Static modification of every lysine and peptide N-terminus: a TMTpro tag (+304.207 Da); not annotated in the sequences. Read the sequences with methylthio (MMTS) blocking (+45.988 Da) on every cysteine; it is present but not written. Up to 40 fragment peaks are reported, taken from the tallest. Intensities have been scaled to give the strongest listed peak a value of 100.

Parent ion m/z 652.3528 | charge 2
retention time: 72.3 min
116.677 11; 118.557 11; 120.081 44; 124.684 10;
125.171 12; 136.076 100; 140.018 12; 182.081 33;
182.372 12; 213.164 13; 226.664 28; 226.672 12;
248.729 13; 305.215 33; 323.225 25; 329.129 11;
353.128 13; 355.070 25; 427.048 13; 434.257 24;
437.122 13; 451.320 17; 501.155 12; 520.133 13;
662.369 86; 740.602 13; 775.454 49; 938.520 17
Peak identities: 182.081 -> y(1) +Y; 434.257 -> b(1) +E; 662.369 -> b(3) +LD; 775.454 -> b(4) +L; 938.520 -> b(5) +Y; 136.076 -> immonium Y; 305.215 -> tag ion
Putative peptide: ELDLYLAY
Estimated confidence: 0.98
Close rivals: nothing close
Modifications: only the fixed ones
Calculated monoisotopic mass: 1302.7032 Da
Precursor error: -9.3 ppm
Share of listed intensity explained: 51%
Backbone bonds with an ion: 5 of 7
Neutral mass: 1302.691 Da
Residues the ladder does not order: L2-D3, L6-A7

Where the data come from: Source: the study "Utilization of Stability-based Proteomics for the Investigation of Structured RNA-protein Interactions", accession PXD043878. The analysed material came from Homo sapiens. enzyme=trypsin. Spectra were recorded on Orbitrap Exploris 480 using HCD fragmentation.